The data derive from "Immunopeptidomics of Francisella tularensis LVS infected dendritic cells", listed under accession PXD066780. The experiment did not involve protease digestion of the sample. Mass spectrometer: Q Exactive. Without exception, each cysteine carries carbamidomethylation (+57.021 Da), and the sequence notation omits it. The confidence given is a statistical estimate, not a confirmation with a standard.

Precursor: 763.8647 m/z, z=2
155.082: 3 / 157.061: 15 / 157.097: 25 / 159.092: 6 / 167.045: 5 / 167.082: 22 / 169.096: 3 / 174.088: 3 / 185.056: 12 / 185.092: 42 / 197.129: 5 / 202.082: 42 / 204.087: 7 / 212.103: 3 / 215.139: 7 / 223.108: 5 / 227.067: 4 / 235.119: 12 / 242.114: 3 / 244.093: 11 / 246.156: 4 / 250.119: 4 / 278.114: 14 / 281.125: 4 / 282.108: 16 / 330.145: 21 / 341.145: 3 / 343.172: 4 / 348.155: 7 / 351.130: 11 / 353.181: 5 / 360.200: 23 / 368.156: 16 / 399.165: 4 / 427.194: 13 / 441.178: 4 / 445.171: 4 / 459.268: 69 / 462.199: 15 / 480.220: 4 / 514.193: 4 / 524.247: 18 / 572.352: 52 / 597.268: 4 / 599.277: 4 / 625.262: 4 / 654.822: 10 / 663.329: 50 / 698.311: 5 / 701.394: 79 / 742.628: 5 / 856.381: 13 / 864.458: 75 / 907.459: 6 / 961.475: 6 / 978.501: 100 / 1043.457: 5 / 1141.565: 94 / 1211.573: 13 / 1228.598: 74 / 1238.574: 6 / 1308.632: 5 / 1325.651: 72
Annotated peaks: 246.156 (y2+ +RA); 360.200 (y3+ +N); 459.268 (y4+ +V); 572.352 (y5+ +I); 701.394 (y6+ +E); 864.458 (y7+ +Y); 978.501 (y8+ +N); 1141.565 (y9+ +Y); 1228.598 (y10+ +S); 1325.651 (y11+ +P); 663.329 (y11++); 202.082 (b2+ +SN); 343.172 (y3-NH3+); 961.475 (y8-NH3+); 1211.573 (y10-NH3+); 1308.632 (y11-NH3+); 185.056 (b2-NH3+); 281.125 (b3-H2O+); 282.108 (b3-NH3+); 368.156 (b4-H2O+); 174.088 (a2+); 157.097 (internal PS-CO); 167.082 (internal PS-H2O); 185.092 (internal PS); 212.103 (internal NP); 250.119 (internal YN-CO); 278.114 (internal YN); 330.145 (internal PSY-H2O); 348.155 (internal PSY); 441.178 (internal YNY); 462.199 (internal NPSY); 625.262 (internal PSYNY)
Proposed peptides: {"SNPSYNYEIVNRA": 0.99}
Modified residues: none | Molecular formula: C66H99N19O23 | Matched intensity: 82% | Cleavages seen: 10 of 12 | Species: Mus musculus | Order not shown by the fragments: S1-N2, R12-A13